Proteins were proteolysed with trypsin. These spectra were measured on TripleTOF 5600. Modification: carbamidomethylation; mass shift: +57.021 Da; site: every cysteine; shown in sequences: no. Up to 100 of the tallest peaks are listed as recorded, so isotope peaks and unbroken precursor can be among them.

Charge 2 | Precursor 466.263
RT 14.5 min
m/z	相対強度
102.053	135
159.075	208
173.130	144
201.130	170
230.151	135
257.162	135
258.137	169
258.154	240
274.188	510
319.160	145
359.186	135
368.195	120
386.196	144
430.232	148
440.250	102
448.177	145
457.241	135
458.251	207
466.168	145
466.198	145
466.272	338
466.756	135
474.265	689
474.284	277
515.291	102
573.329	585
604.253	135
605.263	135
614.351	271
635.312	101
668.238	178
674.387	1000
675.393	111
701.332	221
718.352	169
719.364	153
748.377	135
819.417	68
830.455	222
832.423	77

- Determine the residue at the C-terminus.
  It is arginine (R).

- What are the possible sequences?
  TGVTVAEVR
Confidence: confident, 99%
Runners-up: none in contention

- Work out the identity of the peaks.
  * 274.188 = y2
* 474.265 = y4
* 573.329 = y5
* 674.387 = y6
* 830.455 = y8
* 159.075 = b2
* 359.186 = b4
* 458.251 = b5
* 257.162 = y2-NH3
* 386.196 = y3-NH3
* 457.241 = y4-NH3
* 440.250 = b5-H2O
* 230.151 = a3
* 102.053 = imm E
* 675.393 = y6 M+1

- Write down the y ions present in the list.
  y2, y4, y5, y6 and y8.

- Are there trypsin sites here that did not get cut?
  No missed cleavages.